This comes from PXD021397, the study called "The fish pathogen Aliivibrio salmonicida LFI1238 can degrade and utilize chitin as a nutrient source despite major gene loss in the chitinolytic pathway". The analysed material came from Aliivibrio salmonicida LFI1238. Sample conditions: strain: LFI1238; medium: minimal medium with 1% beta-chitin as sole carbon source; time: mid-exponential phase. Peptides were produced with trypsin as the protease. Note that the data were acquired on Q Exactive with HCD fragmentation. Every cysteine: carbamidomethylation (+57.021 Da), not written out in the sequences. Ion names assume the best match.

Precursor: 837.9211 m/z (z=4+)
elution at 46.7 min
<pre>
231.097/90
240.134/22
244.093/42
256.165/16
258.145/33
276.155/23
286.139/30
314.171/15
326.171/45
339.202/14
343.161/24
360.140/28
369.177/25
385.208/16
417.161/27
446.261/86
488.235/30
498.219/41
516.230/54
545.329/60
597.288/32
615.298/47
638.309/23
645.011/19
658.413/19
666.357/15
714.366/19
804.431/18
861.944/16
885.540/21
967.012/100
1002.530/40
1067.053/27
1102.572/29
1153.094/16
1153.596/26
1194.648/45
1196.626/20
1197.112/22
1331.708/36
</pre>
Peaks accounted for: {"y2 +EK": 276.155, "y4 +GL": 446.261, "y5 +V": 545.329, "y6 +I": 658.413, "y8 +NL": 885.540, "y11 +GHD": 1194.648, "y12 +H": 1331.708, "y12^2": 666.357, "y14^2 +YL": 804.431, "y15^2 +D": 861.944, "y17^2 +PL": 967.012, "y17^3": 645.011, "y18^2 +A": 1002.530, "y19^2 +E": 1067.053, "y20^2 +A": 1102.572, "y21^2 +T": 1153.094, "b2 +TE": 231.097, "b3 +E": 360.140, "b4 +G": 417.161, "b5 +V": 516.230, "b6 +V": 615.298, "b7 +V": 714.366, "y2-H2O": 258.145, "b5-H2O": 498.219, "b6-H2O": 597.288, "a5": 488.235, "int(DQ)": 244.093, "int(GVV)": 256.165, "int(EGV)": 286.139, "int(VVD)": 314.171, "int(PLD)": 326.171, "int(VDQ)": 343.161, "int(AEAP)": 369.177, "int(EGVV)": 385.208, "y21^2 M+1": 1153.596}
Proposed sequence: TEEGVVVDQSTAEAPLDYLHGHDNLIVGLEK
Conf.: 0.99
Calculated mass: 3347.6521 Da
Matched intensity: 92%
Bond coverage: 20 of 30
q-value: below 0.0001
Protein match: Peptidyl-prolyl cis-trans isomerase (slyD, B6EPN3)
Taxon: Aliivibrio salmonicida
Order not shown by the fragments: T1-E2, D8-S10, P15-L16, Y18-L19, G21-D23, N24-L25, G28-L29, E30-K31